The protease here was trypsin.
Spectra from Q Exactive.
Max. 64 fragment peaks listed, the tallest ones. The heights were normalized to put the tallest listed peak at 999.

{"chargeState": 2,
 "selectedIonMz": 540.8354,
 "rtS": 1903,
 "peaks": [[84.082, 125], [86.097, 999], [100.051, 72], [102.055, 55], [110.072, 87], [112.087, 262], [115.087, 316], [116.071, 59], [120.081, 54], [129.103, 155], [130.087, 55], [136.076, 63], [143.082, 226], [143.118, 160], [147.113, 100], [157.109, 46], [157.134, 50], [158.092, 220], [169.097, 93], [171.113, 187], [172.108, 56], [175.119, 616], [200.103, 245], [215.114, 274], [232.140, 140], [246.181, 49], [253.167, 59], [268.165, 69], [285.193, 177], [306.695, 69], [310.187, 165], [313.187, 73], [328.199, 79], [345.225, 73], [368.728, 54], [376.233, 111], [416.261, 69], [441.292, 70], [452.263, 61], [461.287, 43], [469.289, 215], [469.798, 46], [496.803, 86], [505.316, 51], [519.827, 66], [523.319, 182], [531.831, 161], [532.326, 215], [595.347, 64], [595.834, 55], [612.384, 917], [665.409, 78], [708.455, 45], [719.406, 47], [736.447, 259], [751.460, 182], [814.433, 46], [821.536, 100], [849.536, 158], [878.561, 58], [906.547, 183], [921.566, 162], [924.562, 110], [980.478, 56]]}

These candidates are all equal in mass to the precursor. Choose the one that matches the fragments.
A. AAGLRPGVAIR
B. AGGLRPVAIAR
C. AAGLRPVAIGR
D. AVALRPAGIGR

C fits best. Match counts for b and y ions: 11 for A, 3 for B, 18 for C and 9 for D.

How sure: 99%
Peak annotations: {"y1+": 175.119, "y2+": 232.140, "y3+": 345.225, "y4+": 416.261, "y6+": 612.384, "y6++": 306.695, "y8++": 441.292, "y9++": 469.798, "y10++": 505.316, "b2+": 143.082, "b3+": 200.103, "b4+": 313.187, "b5+": 469.289, "b7+": 665.409, "b8+": 736.447, "b8++": 368.728, "b9+": 849.536, "b10+": 906.547, "y1-H2O+": 157.109, "y1-NH3+": 158.092, "y2-NH3+": 215.114, "y3-NH3+": 328.199, "y7-NH3+": 751.460, "y7-NH3++": 376.233, "y9-NH3+": 921.566, "y9-NH3++": 461.287, "y10-NH3++": 496.803, "b5-NH3+": 452.263, "a2+": 115.087, "a3+": 172.108, "a4+": 285.193, "a8+": 708.455, "a9+": 821.536, "a10+": 878.561, "prec-H2O++": 531.831, "prec-NH3++": 532.326, "internal-GL-CO": 143.118, "internal-GL": 171.113, "internal-PVA": 268.165, "immonium L/I": 86.097, "immonium R-NH3": 112.087}